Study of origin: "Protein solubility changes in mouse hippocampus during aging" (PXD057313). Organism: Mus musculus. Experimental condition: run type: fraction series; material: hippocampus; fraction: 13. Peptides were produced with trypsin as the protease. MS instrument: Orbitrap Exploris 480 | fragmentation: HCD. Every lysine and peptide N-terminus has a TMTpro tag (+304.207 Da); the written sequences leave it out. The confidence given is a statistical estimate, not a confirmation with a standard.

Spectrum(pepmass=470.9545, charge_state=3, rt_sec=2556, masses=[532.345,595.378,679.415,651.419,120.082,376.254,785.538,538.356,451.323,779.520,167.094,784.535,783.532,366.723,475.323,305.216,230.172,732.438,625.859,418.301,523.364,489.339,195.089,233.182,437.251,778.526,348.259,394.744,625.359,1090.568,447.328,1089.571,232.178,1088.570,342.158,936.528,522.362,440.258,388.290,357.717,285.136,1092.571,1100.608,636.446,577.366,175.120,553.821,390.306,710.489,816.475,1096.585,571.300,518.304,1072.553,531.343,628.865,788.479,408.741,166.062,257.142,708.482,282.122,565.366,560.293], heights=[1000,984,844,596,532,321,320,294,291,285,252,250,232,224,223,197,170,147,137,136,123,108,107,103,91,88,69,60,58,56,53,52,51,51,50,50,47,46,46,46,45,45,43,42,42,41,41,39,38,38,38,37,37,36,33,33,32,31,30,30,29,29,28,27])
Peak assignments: 120.082: imm. F, 167.094: HG-CO internal, 195.089: HG internal, 257.142: FH-CO internal, 282.122: HGS internal, 285.136: FH internal, 305.216: tag ion, 342.158: GFH internal, 348.259: a1, 357.717: y4-H2O++, 366.723: y4++, 376.254: b1, 408.741: b5++, 437.251: b6++, 440.258: y5++, 447.328: a2, 451.323: y1, 475.323: b2, 518.304: y7++, 532.345: b3, 538.356: y2, 577.366: y3-H2O, 595.378: y3, 651.419: a4, 679.415: b4, 732.438: y4, 788.479: a5, 816.475: b5, 936.528: y6
Top hit: AVGFHGSK, probability 99%
Modified residues: only the fixed ones
Formula: C52[13C]14H105N13[15N]4O16
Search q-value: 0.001
Species: Mus musculus
Stretches of unproven order: none